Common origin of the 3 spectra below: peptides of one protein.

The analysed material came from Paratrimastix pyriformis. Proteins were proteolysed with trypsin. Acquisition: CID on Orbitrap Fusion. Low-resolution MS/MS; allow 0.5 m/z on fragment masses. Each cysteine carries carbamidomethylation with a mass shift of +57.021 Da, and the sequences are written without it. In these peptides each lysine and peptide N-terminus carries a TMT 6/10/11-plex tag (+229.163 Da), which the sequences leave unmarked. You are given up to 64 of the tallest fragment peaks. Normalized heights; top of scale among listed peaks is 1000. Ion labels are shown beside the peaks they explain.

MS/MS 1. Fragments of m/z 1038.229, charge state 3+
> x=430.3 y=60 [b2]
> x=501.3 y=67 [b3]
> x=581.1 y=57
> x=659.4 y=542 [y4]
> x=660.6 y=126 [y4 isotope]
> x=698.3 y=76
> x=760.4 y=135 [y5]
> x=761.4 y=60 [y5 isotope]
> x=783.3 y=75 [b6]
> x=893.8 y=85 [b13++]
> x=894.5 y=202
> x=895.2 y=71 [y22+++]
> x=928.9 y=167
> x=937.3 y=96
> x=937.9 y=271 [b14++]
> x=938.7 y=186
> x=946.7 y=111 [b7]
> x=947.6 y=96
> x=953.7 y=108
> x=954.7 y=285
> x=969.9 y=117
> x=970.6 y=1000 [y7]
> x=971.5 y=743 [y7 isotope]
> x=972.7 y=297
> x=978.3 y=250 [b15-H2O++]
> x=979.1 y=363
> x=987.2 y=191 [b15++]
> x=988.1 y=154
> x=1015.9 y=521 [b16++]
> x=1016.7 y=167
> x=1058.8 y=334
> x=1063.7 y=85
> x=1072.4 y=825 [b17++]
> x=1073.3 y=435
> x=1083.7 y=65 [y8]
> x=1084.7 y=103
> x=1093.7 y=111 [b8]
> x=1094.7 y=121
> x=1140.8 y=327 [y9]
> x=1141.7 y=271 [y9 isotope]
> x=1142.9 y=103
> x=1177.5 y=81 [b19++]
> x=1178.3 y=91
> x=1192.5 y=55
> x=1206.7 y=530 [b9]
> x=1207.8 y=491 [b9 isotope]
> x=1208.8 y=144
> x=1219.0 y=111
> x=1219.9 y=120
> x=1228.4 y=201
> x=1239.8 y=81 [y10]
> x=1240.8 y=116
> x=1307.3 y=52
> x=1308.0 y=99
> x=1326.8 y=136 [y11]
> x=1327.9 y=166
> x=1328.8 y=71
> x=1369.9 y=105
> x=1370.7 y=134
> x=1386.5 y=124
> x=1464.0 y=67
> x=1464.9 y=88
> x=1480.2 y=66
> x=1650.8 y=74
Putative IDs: {"LSAPNAYFLPCWHSVGLPLTPGEK": "very strong"}

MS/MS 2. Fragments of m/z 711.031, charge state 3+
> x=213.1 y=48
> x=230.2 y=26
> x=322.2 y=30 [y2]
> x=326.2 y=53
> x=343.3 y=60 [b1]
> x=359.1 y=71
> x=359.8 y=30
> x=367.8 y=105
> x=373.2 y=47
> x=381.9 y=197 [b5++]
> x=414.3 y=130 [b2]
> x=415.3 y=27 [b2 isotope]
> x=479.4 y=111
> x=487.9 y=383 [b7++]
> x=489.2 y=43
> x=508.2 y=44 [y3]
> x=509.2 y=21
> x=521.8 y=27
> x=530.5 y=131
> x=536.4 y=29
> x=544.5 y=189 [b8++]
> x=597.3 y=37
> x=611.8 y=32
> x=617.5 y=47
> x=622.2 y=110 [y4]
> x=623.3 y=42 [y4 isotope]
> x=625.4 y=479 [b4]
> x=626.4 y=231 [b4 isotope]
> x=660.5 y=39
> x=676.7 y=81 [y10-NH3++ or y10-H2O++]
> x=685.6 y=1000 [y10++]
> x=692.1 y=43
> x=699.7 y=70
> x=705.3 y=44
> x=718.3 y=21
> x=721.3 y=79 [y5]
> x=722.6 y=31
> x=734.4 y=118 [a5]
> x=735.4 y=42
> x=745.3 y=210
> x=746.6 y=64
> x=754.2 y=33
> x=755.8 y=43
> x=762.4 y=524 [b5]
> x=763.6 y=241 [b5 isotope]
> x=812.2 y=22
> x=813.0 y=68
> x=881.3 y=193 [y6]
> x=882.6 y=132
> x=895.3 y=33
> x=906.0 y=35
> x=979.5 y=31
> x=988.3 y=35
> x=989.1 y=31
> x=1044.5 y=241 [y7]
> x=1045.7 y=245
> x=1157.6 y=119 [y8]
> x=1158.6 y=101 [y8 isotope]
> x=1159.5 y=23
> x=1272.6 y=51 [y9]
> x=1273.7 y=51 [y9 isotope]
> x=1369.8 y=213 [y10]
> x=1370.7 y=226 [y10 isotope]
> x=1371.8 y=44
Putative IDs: {"LAPNHPDIYCVNWFR": "very strong"}

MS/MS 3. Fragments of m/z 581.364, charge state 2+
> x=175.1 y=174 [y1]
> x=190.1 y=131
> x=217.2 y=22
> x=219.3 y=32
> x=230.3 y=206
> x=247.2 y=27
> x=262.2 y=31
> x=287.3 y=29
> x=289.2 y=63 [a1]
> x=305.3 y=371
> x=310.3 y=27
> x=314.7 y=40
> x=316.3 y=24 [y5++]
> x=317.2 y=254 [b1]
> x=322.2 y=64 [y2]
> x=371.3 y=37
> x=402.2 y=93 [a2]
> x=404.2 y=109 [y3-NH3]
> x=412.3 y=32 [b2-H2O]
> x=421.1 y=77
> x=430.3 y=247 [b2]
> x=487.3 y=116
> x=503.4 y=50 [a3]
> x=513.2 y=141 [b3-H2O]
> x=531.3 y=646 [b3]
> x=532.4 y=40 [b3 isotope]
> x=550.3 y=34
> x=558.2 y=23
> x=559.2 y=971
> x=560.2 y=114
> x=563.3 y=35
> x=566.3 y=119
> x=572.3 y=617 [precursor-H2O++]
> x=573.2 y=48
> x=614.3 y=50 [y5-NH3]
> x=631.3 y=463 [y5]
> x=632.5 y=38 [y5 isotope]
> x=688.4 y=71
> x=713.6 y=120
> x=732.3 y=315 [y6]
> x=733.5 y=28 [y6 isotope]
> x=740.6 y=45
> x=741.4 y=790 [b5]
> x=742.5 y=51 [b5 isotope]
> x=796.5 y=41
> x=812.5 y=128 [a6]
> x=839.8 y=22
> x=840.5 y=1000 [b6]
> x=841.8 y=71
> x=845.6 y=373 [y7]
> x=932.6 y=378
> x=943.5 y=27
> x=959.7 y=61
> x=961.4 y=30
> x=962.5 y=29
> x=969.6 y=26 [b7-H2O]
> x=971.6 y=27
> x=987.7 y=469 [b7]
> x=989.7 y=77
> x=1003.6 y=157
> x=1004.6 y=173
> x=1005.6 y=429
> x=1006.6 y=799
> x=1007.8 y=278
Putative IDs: {"SLTPLVFR": "very strong"}

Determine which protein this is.
phosphoenolpyruvate carboxykinase (GTP) (PAPYR_1883, A0ABQ8UUK3).

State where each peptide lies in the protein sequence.
LSAPNAYFLPCWHSVGLPLTPGEK (224-247), SLTPLVFR (508-515), LAPNHPDIYCVNWFR (572-586).

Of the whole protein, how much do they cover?
6% (47 of 732 residues).